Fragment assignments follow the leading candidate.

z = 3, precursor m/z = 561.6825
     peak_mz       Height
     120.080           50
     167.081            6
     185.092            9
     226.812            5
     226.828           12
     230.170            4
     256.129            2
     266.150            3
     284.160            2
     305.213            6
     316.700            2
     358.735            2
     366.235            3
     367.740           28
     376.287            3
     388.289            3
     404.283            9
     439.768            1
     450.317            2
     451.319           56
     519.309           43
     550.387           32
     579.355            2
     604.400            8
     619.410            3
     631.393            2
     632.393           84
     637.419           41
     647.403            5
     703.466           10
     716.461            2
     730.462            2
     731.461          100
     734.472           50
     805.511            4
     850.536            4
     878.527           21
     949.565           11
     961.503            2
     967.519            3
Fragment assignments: 451.32 -> y1 | 550.39 -> y2 | 637.42 -> y3 | 734.47 -> y4 | 367.74 -> y4++ | 805.51 -> y5 | 404.28 -> b1 | 519.31 -> b2 | 632.39 -> b3 | 731.46 -> b4 | 878.53 -> b5 | 949.57 -> b6 | 619.41 -> y3-H2O | 716.46 -> y4-H2O | 358.74 -> y4-H2O++ | 376.29 -> a1 | 604.40 -> a3 | 703.47 -> a4 | 850.54 -> a5 | 167.08 -> internal-PS-H2O | 185.09 -> internal-PS | 256.13 -> internal-APS | 266.15 -> internal-PSV-H2O | 284.16 -> internal-PSV | 120.08 -> immonium F | 305.21 -> cleaved tag
Peptide call: (+304.21)-VDLVFAPSVK(+304.21)
Confidence: 99%
Other possibilities: none found
Precursor error: -0.4 ppm
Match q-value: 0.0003
Observed mass: 1682.026 Da
Residues whose order the peaks leave open: none

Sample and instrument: The digest was prepared with trypsin. Data were collected on Orbitrap Fusion Lumos.